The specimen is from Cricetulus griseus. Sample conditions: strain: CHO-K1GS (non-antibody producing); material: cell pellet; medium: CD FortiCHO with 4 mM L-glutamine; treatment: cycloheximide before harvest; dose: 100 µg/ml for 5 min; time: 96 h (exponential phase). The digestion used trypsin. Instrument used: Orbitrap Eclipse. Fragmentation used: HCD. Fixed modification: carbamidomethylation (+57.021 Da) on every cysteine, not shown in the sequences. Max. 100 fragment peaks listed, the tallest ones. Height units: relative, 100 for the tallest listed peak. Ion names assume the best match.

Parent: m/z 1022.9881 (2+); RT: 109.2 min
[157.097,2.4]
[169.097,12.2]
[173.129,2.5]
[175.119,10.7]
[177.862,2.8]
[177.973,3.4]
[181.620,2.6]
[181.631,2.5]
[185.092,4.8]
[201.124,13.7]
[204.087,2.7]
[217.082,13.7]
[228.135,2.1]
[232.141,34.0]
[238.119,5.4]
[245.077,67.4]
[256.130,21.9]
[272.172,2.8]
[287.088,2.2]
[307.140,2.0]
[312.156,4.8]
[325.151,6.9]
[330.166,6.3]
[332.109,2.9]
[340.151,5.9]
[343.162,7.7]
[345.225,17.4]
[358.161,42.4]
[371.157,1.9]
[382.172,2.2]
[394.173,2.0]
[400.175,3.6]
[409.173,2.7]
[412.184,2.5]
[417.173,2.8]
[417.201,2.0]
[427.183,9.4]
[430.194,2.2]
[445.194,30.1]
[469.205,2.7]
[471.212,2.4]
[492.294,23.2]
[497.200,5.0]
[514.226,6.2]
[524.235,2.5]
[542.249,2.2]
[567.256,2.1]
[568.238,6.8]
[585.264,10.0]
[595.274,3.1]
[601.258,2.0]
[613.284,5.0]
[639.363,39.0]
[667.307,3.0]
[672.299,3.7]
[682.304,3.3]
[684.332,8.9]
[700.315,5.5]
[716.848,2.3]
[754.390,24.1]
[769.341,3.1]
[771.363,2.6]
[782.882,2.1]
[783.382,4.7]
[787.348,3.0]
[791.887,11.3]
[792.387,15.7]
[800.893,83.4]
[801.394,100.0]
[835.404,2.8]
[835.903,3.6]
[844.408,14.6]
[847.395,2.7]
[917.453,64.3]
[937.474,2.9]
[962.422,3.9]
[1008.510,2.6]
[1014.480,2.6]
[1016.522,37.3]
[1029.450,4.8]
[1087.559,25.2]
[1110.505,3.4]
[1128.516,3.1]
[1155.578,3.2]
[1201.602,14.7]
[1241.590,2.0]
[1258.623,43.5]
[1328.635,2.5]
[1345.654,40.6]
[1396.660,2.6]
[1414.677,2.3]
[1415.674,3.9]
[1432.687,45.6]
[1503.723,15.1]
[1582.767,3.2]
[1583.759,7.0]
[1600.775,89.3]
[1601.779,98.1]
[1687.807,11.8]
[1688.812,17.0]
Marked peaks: 175.119 y1 +R; 232.141 y2 +G; 345.225 y3 +I; 492.294 y4 +F; 639.363 y5 +F; 754.390 y6 +D; 917.453 y7 +Y; 1016.522 y8 +V; 1087.559 y9 +A; 1201.602 y10 +N; 1258.623 y11 +G; 1345.654 y12 +S; 1432.687 y13 +S; 716.848 y13²⁺; 1503.723 y14 +A; 1600.775 y15 +P; 800.893 y15²⁺; 1687.807 y16 +S; 844.408 y16²⁺; 245.077 b2 +DE; 358.161 b3 +L; 445.194 b4 +S; 542.249 b5 +P; 613.284 b6 +A; 700.315 b7 +S; 787.348 b8 +S; 1029.450 b11 +GNA; 1128.516 b12 +V; 1241.590 y11-NH3; 1328.635 y12-NH3; 1414.677 y13-H2O; 1582.767 y15-H2O; 1583.759 y15-NH3; 791.887 y15-H2O²⁺; 792.387 y15-NH3²⁺; 835.404 y16-H2O²⁺; 835.903 y16-NH3²⁺; 340.151 b3-H2O; 427.183 b4-H2O; 524.235 b5-H2O; 595.274 b6-H2O; 682.304 b7-H2O; 769.341 b8-H2O; 1110.505 b12-H2O; 217.082 a2; 330.166 a3; 417.201 a4; 1014.480 parent-NH3²⁺; 157.097 int. SP-CO; 169.097 int. PA; 173.129 int. LS-CO; 185.092 int. SP; 201.124 int. LS; 238.119 int. SPA-H2O; 256.130 int. SPA; 343.162 int. SPAS; 514.226 int. PASSGN; 801.394 y15²⁺ M+1; 1415.674 y13-H2O M+1; 1601.779 y15 M+1; 1688.812 y16 M+1
Putative IDs: {"DELSPASSGNAVYDFFIGR": 0.99}
Modified residues: none
Formula: C91H133N23O31
Calculated mass: 2043.9538 Da
Mass error: +3.8 ppm
Share of listed intensity explained: 90%
Protein match: Delta(14)-sterol reductase LBR (Lbr, G3GRA0)
Residues: 358-376
Residues whose order the peaks leave open: D1-E2